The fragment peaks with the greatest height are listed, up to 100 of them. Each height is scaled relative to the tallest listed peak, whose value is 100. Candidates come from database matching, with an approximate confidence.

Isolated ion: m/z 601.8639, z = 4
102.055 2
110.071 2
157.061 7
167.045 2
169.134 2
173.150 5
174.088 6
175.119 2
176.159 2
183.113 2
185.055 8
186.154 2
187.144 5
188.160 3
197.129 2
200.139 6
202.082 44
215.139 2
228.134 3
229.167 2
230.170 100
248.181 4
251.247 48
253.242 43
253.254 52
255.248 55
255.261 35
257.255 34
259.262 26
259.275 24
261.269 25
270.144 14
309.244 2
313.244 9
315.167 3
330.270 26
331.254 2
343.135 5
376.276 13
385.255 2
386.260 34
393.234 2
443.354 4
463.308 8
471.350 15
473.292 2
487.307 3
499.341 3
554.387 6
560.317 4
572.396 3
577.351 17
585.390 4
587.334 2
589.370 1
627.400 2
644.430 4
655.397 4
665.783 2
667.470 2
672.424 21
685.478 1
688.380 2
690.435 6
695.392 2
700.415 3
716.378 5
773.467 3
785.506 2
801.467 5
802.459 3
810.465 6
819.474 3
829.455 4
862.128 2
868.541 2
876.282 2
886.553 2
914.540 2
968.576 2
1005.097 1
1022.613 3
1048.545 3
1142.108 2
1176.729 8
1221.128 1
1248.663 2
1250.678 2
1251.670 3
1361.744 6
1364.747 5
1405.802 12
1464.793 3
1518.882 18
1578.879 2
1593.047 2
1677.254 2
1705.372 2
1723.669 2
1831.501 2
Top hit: SNIK[TMT6plex]LTLNDK[TMT6plex]EINSK[TMT6plex] (99%)
PTMs: a TMT 6/10/11-plex tag on K4, a TMT 6/10/11-plex tag on K10 and a TMT 6/10/11-plex tag on K15; Elemental formula: C97[13C]12H189N24[15N]3O32; Error: -1.7 ppm; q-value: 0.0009; Precursor neutral mass: 2403.426 Da
Interpreted peaks:
- 102.055: imm(E)
- 174.088: a2+
- 185.055: b2-NH3+
- 202.082: b2+
- 230.170: intact tag
- 315.167: b3+
- 376.276: y1+
- 463.308: y2+
- 554.387: int K[TMT6plex]LT-H2O
- 560.317: y3-NH3+
- 572.396: int K[TMT6plex]LT
- 577.351: y3+
- 585.390: int NIK[TMT6plex]
- 587.334: int NDK[TMT6plex]
- 644.430: a4+
- 655.397: b4-NH3+
- 672.424: b4+
- 685.478: int IK[TMT6plex]LT
- 690.435: y4+
- 700.415: int LNDK[TMT6plex]
- 716.378: int NDK[TMT6plex]E
- 785.506: b5+
- 801.467: y5-H2O+
- 802.459: y5-NH3+
- 810.465: y10++
- 819.474: y5+
- 868.541: b6-H2O+
- 886.553: b6+
- 914.540: b12++
- 1176.729: y6+
- 1405.802: y8+
- 1518.882: y9+

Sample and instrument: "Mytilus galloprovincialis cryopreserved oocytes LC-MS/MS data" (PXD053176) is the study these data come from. Species sampled: Mytilus galloprovincialis. Conditions of this sample: material: oocytes; multiplexed conditions: seawater control, DMSO 1.5 M, ethylene glycol 1.5 M, each cryoprotectant with flash freezing or monitored slow freezing; fraction: 5. The proteins underwent trypsin digestion. Acquisition instrument: LTQ Orbitrap Elite.